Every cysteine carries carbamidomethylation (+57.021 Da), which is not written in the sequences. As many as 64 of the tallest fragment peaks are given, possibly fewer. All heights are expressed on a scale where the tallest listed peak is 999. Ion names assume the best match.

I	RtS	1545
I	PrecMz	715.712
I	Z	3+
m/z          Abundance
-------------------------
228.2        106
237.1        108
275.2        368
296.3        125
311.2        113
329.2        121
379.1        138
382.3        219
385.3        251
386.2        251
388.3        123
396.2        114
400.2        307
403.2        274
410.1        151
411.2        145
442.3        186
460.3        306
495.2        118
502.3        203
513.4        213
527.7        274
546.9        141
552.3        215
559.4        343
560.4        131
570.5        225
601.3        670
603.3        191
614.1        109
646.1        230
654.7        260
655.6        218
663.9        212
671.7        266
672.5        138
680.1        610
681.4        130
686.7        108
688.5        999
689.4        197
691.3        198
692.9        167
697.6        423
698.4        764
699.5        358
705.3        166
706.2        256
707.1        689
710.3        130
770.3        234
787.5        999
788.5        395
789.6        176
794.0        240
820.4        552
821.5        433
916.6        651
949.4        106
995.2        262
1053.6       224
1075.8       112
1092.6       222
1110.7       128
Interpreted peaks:
460.3: y4
559.4: y5
688.5: y6
787.5: y7
916.6: y8
1053.6: y9
1110.7: y10
400.2: y11^3
995.2: y19^2
296.3: b5^2
820.4: b8
1092.6: b11
680.1: b13^2
794.0: b15^2
228.2: y2-H2O
442.3: y4-H2O
502.3: b4-H2O
546.9: b11^2 or y10-H2O^2
560.4: y5 13C
689.4: y6 13C
788.5: y7 13C
Possible peptides:
* RILHAGGDQSGHEVEVTLAR 0.99
Molecular formula: C90H149N31O30; Matched intensity: 42%; Bond coverage: 11 of 19; Organism: Cutibacterium granulosum; Neutral mass: 2144.114 Da

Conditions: organism=Cutibacterium granulosum DSM 20700. The digestion used trypsin. Fragmentation by CID; spectra measured on Orbitrap Fusion Lumos. Fragment m/z values are accurate only to about 0.5.